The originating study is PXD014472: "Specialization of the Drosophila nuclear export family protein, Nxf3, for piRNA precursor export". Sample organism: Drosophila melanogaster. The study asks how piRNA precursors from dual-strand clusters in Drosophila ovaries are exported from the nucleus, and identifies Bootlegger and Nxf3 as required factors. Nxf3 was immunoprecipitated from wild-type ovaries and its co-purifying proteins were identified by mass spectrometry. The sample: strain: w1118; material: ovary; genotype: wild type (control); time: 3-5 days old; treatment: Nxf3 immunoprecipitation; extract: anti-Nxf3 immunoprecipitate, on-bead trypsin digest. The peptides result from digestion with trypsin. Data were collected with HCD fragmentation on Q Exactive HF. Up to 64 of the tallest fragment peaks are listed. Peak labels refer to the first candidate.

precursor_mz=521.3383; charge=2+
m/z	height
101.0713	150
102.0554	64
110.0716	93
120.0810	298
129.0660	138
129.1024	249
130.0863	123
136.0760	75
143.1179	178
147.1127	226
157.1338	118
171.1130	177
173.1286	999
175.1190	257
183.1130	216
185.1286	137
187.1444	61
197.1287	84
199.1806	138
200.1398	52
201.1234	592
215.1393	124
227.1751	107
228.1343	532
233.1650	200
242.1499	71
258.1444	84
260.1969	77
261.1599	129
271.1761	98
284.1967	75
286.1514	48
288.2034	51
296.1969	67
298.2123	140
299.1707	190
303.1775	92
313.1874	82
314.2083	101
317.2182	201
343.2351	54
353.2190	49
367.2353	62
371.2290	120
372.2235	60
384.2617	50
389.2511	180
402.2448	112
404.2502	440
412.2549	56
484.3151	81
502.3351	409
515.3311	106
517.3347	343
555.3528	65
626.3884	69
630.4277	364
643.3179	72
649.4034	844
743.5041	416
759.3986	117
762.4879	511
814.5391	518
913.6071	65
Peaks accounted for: 228.1343 -> b3 | 814.5391 -> y8 | 404.2502 -> y4 | 743.5041 -> y7 | 517.3347 -> y5 | 129.1024 -> y1-H2O | 147.1127 -> y1 | 317.2182 -> y3 | 299.1707 -> b4 | 101.0713 -> a2 | 298.2123 -> internal ALL | 129.0660 -> b2 | 130.0863 -> y1-NH3 | 371.2290 -> internal LISG | 314.2083 -> internal LIS | 271.1761 -> a4 | 258.1444 -> internal ISG | 484.3151 -> y10-NH3^2 | 260.1969 -> y2 | 284.1967 -> internal VAL | 242.1499 -> internal AVA | 296.1969 -> internal LIS-H2O | 913.6071 -> y9 | 412.2549 -> b5 | 200.1398 -> a3 | 384.2617 -> a5
Candidates, best first:
1. GAVALLISGLK: very strong, 99%
Theoretical neutral mass: 1040.6594 Da; Mass error: +2.6 ppm; Intensity explained: 39%; Bond coverage: 9 of 10; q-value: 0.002; Protein match: Tripeptidyl-peptidase 2 (TppII, Q9V6K1); Residues: 557-567; Protein's organism: Drosophila melanogaster; Peptide ends: one end was not made by the enzyme